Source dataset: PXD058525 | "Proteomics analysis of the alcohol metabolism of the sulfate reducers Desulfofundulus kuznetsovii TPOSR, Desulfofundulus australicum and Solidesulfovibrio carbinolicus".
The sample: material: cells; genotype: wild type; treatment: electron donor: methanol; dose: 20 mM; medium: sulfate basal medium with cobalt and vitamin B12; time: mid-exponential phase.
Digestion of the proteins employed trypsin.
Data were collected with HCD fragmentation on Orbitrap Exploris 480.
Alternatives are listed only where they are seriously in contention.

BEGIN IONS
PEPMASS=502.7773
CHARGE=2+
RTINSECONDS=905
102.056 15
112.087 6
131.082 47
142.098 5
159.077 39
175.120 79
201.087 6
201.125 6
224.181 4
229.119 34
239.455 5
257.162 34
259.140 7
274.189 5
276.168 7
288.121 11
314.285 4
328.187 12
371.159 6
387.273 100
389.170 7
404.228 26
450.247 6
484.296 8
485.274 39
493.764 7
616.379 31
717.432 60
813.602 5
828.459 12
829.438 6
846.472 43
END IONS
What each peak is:
y_1 +R: 175.120
y_2 +T: 276.168
y_3 +Q: 404.228
y_5 +LV: 616.379
y_6 +T: 717.432
y_7 +E: 846.472
b_2 +SA: 159.077
b_3 +E: 288.121
b_4 +T: 389.170
y_2-17: 259.140
y_7-18: 828.459
y_7-17: 829.438
b_4-18: 371.159
a_2: 131.082
internal AE: 201.087
Imm-E: 102.056
Imm-R-17: 112.087
Sequence: SAETLVQTR
Probability correct: 0.99
Also possible: none in contention
Modified residues: none; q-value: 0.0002; Precursor neutral mass: 1003.540 Da; Order taken from the database: S1-A2, L5-V6